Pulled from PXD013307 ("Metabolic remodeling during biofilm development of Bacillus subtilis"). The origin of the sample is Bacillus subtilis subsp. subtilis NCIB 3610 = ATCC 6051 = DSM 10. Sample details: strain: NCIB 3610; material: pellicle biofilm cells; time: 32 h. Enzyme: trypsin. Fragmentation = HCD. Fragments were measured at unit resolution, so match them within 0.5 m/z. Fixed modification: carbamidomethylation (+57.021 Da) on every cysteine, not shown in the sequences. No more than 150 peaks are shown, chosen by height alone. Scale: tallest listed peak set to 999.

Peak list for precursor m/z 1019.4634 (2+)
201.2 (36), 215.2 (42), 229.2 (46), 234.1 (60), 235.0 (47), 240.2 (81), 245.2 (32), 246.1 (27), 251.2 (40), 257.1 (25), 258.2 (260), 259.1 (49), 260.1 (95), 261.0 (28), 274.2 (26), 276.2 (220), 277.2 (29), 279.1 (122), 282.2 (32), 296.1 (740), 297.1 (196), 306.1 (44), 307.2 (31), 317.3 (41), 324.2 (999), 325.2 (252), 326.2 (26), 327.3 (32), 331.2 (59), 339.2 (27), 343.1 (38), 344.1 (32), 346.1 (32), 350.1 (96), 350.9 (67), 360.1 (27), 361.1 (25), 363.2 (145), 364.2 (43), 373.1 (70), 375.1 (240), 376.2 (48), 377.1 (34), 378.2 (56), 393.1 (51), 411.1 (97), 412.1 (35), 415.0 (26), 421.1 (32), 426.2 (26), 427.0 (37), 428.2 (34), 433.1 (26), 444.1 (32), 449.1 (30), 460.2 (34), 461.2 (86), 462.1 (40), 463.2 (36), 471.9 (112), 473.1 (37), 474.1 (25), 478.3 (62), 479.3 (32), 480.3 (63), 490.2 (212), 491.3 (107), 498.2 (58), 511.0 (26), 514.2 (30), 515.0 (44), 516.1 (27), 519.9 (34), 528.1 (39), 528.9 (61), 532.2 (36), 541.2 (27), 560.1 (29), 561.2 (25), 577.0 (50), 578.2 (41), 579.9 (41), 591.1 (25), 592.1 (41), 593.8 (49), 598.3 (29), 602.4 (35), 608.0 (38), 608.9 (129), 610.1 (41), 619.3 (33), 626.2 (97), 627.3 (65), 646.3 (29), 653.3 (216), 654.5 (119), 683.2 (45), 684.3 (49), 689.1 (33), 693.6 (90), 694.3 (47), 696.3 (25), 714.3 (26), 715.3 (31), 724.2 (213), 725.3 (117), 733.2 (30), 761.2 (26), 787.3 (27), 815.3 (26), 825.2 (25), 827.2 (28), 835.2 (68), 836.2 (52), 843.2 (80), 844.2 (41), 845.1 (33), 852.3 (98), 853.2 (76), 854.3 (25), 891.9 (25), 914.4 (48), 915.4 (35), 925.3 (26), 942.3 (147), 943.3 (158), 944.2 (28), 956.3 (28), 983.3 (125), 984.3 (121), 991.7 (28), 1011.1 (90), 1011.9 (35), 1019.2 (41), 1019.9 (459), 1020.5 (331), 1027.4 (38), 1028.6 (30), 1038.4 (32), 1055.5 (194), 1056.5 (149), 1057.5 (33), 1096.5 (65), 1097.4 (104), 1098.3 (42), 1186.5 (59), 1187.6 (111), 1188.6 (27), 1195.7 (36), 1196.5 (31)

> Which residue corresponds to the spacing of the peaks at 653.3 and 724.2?
The gap amounts to 70.9; the matching residue is alanine (A) at residue mass 71.0.

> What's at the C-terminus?
K, lysine.

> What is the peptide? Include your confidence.
HWSSQGCVLMQAYDVEK
P(correct): 0.99
Could also be: n/a

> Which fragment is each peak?
y2 at 276.2; a2 at 296.1; b2-H2O at 306.1; b2 at 324.2; y3 at 375.1; y3 iso1 at 376.2; b3-H2O at 393.1; b3 at 411.1; b3 iso1 at 412.1; y4 at 490.2; b4 at 498.2; b5 at 626.2; y5 at 653.3; y5 iso1 at 654.5; b6 at 683.2; y6 at 724.2; y6 iso1 at 725.3; b7-H2O at 825.2; b7 at 843.2; b7 iso1 at 844.2; y7 at 852.3; b8-NH3 at 925.3; b8 at 942.3; y8 at 983.3; b9-NH3 at 1038.4; b9 at 1055.5; b9 iso1 at 1056.5; y9 at 1096.5; b10 at 1186.5

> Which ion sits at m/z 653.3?
m/z 653.3 corresponds to y5, i.e. the last 5 residues (YDVEK), charge 1+.

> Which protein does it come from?
Glycine--tRNA ligase alpha subunit (glyQ, P54380), residues 13 to 29.